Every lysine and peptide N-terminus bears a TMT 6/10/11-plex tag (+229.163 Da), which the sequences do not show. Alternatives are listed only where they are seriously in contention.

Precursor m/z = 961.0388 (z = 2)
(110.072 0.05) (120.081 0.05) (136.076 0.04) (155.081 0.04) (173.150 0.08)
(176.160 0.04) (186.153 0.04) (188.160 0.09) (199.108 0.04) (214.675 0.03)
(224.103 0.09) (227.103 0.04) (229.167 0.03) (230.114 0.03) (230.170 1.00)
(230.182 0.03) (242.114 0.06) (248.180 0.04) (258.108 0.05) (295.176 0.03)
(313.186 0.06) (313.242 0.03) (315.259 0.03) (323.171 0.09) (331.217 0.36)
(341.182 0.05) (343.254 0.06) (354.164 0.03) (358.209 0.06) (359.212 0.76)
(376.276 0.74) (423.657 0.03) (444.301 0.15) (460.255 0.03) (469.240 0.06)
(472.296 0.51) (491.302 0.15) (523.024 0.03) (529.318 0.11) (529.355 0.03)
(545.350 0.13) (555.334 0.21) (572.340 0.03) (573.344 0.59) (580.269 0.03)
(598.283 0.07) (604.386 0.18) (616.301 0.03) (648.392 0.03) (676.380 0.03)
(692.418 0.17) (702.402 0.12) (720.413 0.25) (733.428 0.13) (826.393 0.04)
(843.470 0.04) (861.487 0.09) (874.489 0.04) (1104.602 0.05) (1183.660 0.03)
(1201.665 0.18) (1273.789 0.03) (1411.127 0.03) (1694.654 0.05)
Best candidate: ELTFPGSVQEIDK
Assignment confidence: 99%
Chemical formula: C81[13C]8H143N17[15N]2O27
Calculated monoisotopic mass: 1920.0610 Da
Error: +1.1 ppm
Share of listed intensity explained: 81%
Cleavages seen: 11 of 12
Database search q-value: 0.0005
Protein: Cupin type-1 domain-containing protein (KIW84_056028, A0A9D4X1R0)
Organism: Pisum sativum
Observed mass: 1920.063 Da
Residues the ladder does not order: S7-V8
Peak identities: immonium F (120.081), int PG (155.081), int PGS-H2O (224.103), int QE-CO (230.114), tag ion (230.170), int PGS (242.114), int QE (258.108), a1 (331.217), int PGSV (341.182), b1 (359.212), y1 (376.276), a2 (444.301), int PGSVQ (469.240), b2 (472.296), y2 (491.302), a3 (545.350), b3-H2O (555.334), b3 (573.344), int PGSVQE (598.283), y3 (604.386), a4 (692.418), b4-H2O (702.402), b4 (720.413), y4 (733.428), y5-H2O (843.470), y5 (861.487), b6 (874.489), y8 (1104.602), y9-H2O (1183.660), y9 (1201.665)

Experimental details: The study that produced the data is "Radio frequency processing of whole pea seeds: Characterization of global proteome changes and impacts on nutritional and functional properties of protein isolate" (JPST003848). Source species: Lathyrus oleraceus subsp. oleraceus. Sample conditions: material: seed protein isolate. Enzymatic digestion was performed using trypsin. These are HCD spectra acquired on Q Exactive.